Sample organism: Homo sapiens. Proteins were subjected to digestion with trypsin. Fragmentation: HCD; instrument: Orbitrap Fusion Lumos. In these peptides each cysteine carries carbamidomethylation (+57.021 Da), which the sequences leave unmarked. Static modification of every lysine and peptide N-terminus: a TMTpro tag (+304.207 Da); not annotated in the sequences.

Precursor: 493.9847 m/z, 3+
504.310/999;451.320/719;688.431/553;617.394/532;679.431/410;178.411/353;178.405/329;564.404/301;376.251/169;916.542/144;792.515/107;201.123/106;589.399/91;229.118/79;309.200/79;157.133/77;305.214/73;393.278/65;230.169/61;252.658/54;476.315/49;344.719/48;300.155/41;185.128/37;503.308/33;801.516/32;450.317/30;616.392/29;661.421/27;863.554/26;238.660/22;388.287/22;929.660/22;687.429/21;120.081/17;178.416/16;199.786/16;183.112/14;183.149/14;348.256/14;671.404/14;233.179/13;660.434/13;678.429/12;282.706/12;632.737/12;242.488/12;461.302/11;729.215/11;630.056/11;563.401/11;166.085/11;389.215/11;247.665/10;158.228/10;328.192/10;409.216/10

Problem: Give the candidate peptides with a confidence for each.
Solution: AQIAIDIK (prob. 0.99)

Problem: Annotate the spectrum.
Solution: 504.310 is b2; 451.320 is y1; 688.431 is b4; 617.394 is b3; 679.431 is y3; 564.404 is y2; 376.251 is b1; 916.542 is b6; 792.515 is y4; 201.123 is internal-ID-CO; 589.399 is a3; 229.118 is internal-ID; 157.133 is internal-IA-CO; 305.214 is cleaved tag; 476.315 is a2; 300.155 is internal-AID; 185.128 is internal-IA; 801.516 is b5; 661.421 is y3-H2O; 863.554 is y5; 348.256 is a1; 671.404 is b4-NH3; 660.434 is a4; 282.706 is y2 2+

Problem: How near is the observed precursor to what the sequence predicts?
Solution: The calculated m/z is 493.9845, so the error is +0.3 ppm.

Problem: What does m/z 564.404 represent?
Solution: m/z 564.404 corresponds to y2, i.e. the last 2 residues (IK), charge 1+.

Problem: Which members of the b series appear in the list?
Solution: b1, b2, b3, b4, b5 and b6.